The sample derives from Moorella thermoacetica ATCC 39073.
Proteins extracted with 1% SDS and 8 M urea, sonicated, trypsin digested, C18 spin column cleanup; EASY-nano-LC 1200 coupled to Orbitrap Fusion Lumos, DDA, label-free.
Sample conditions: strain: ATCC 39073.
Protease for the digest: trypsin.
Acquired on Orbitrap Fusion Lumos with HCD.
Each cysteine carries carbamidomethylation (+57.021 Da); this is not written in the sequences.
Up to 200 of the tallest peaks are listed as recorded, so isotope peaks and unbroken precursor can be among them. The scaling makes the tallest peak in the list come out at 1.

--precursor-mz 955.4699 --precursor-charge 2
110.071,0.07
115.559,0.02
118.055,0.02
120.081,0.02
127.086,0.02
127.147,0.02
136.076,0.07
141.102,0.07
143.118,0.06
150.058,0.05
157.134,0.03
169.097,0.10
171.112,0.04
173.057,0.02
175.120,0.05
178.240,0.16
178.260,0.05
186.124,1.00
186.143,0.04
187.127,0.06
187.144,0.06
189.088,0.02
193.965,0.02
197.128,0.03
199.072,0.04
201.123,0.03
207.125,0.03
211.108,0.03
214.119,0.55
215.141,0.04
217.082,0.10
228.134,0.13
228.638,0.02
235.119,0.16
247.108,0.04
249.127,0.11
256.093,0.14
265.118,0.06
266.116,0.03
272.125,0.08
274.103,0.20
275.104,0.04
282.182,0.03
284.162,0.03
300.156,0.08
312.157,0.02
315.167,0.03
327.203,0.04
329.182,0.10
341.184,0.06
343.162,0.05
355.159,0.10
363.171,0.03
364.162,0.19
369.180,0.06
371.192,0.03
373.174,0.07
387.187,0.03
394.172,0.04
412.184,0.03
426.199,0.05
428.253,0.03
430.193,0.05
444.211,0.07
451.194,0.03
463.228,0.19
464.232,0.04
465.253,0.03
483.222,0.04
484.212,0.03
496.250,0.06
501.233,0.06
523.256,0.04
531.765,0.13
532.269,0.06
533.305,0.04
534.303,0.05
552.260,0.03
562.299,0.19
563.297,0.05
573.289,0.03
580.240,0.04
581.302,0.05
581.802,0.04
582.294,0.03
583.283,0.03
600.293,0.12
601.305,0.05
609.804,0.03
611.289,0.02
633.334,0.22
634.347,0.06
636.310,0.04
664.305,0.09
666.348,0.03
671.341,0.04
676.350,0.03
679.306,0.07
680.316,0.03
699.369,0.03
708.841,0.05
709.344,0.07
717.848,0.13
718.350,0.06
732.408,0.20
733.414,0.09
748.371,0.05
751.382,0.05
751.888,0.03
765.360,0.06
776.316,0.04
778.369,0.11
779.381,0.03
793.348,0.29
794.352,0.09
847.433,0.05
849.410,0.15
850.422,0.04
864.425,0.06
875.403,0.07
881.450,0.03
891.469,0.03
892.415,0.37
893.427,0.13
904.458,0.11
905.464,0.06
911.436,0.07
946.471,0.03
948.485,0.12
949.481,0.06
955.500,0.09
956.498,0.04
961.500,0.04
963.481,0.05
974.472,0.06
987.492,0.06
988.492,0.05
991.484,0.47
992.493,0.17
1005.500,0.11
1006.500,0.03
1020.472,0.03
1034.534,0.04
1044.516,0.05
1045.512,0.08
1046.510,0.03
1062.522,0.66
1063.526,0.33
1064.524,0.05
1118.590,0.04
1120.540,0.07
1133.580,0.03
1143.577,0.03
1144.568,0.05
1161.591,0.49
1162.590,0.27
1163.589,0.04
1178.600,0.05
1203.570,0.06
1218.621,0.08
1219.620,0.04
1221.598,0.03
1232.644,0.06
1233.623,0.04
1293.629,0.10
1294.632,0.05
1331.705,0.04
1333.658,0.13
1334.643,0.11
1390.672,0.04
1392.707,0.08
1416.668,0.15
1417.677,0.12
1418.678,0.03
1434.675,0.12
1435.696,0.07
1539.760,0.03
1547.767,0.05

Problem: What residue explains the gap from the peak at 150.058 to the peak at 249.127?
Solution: It works out to 99.069, which fits valine (V) (residue mass 99.068).

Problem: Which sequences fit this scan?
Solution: NVTDPHEVVAVGDTINVM (confidence 99%)

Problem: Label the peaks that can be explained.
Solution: [(186.124, "a2"), (1062.522, "b10"), (214.119, "b2"), (1161.591, "b11"), (991.484, "b9"), (892.415, "b8"), (1063.526, "b10 13C"), (793.348, "b7"), (1162.590, "b11 13C"), (633.334, "int PHEVVA"), (274.103, "int GDT"), (463.228, "int PHEV"), (364.162, "int PHE"), (562.299, "int PHEVV"), (992.493, "b9 13C"), (235.119, "int PH"), (1416.668, "b14-H2O"), (256.093, "int GDT-H2O"), (531.765, "b10^2"), (228.134, "int IN"), (717.848, "b14^2"), (1434.675, "b14"), (1417.677, "b14-H2O 13C"), (249.127, "y2"), (329.182, "int TIN"), (217.082, "int TD"), (664.305, "b6"), (794.352, "b7 13C"), (272.125, "int VGD"), (1218.621, "b12"), (110.071, "imm H"), (709.344, "b14-H2O^2 13C"), (373.174, "int VGDT"), (444.211, "int DTIN"), (187.144, "int TI-CO"), (718.350, "b14^2 13C"), (143.118, "int VA-CO"), (864.425, "a8"), (532.269, "b10^2 13C"), (496.250, "b9^2"), (187.127, "a2 13C"), (708.841, "b14-H2O^2"), (1547.767, "b15"), (343.162, "int AVGD"), (1064.524, "b10 13C2"), (1144.568, "b11-NH3"), (1044.516, "b10-H2O"), (150.058, "y1"), (581.302, "b11^2"), (430.193, "b4"), (1163.589, "b11 13C2"), (464.232, "int PHEV 13C"), (171.112, "int VA"), (776.316, "b7-NH3"), (1034.534, "a10"), (1219.620, "b12 13C"), (636.310, "a6"), (199.072, "int TD-H2O"), (215.141, "int TI"), (523.256, "b10-NH3^2"), (275.104, "int GDT 13C"), (327.203, "int INV"), (581.802, "b11^2 13C"), (412.184, "b4-H2O"), (363.171, "y3"), (207.125, "int PH-CO"), (428.253, "int TINV"), (609.804, "b12^2"), (1418.678, "b14-H2O 13C2"), (451.194, "int TDPH"), (387.187, "int GDTI"), (1143.577, "b11-H2O"), (197.128, "int TI-H2O"), (946.471, "parent-H2O^2"), (201.123, "int VT"), (315.167, "b3"), (189.088, "int TD-CO"), (173.057, "int GD")]

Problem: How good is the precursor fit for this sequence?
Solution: m/z calculated: 955.4698. Resulting error: +0.1 ppm.

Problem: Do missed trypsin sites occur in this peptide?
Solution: Missed cleavages: none.

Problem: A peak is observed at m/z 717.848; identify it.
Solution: You are looking at b14^2 at m/z 717.848, which corresponds to the first 14 residues (NVTDPHEVVAVGDT), charge 2+.

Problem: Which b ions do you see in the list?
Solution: b2, b3, b4, b6, b7, b8, b9, b10, b11, b12, b14 and b15.